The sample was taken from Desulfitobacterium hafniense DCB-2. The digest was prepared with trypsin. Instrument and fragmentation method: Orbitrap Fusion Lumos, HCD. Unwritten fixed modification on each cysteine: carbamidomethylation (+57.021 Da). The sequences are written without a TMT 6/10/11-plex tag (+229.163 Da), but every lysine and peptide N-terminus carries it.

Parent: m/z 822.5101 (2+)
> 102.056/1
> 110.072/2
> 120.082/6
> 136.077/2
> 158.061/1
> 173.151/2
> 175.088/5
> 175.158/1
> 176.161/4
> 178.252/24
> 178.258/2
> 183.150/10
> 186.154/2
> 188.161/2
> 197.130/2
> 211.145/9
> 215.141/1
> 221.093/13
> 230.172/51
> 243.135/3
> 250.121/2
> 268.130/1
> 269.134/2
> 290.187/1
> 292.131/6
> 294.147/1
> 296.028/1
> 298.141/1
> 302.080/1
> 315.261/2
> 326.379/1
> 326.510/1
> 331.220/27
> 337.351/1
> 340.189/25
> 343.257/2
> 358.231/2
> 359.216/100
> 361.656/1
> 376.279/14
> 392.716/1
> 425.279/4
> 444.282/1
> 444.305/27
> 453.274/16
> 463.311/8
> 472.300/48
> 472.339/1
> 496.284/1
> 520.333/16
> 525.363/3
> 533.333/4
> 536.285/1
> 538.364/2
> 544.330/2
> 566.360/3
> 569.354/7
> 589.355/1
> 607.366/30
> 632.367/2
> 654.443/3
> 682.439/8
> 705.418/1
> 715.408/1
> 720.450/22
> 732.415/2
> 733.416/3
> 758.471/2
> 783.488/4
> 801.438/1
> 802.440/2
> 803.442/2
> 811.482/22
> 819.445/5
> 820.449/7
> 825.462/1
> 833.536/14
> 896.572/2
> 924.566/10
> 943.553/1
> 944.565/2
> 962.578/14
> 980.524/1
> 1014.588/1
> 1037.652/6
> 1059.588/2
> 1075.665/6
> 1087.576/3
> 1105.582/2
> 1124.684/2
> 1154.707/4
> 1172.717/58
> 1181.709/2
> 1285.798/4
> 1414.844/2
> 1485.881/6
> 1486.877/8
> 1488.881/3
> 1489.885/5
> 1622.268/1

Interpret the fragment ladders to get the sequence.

A neutral mass of 1643.006 Da follows from the precursor at m/z 822.5101 with charge 2+.

y-ion ladder, read starting at the C-terminus, from H2O plus a proton (19.018):
y1 376.279: +357.261 = K(+229.16)
y2 463.311: +87.032 = S
y3 520.333: +57.022 = G
y4 607.366: +87.033 = S
y5 720.450: +113.084 = L/I
y6 833.536: +113.086 = L/I
y7 962.578: +129.042 = E
y8 1075.665: +113.087 = L/I
y9 1172.717: +97.052 = P
y10 1285.798: +113.081 = L/I
What remains between the final y ion and the whole peptide (MH+)? 358.21 = E with the terminal +229.16

b series read N-terminus first; origin at a proton (1.007):
b1 359.216: +358.209 = E with the terminal +229.16
b2 472.300: +113.084 = L/I
b3 569.354: +97.054 = P
b4 682.439: +113.085 = L/I
b5 811.482: +129.043 = E
b6 924.566: +113.084 = L/I
b7 1037.652: +113.086 = L/I
b8 1124.684: +87.032 = S
b9 1181.709: +57.025 = G
Spacing between the final b ion and MH+ minus water: 444.29 = a gap (could be K(+229.16) + S, in either order)

EIPIEIISGSK matches; calculated mass 1642.991 Da. Caveat: nothing in these steps tells L from I.

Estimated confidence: 99%
Peaks accounted for: 376.279 y1 | 463.311 y2 | 520.333 y3 | 607.366 y4 | 720.450 y5 | 833.536 y6 | 962.578 y7 | 1075.665 y8 | 1172.717 y9 | 1285.798 y10 | 359.216 b1 | 472.300 b2 | 569.354 b3 | 682.439 b4 | 811.482 b5 | 924.566 b6 | 1037.652 b7 | 1124.684 b8 | 1181.709 b9 | 589.355 y4-H2O | 944.565 y7-H2O | 1154.707 y9-H2O | 331.220 a1 | 444.305 a2 | 654.443 a4 | 783.488 a5 | 896.572 a6 | 183.150 internal IP-CO | 211.145 internal IP | 215.141 internal IE-CO | 243.135 internal IE | 340.189 internal PIE | 453.274 internal IPIE | 566.360 internal PIEII | 102.056 imm E | 230.172 cleaved tag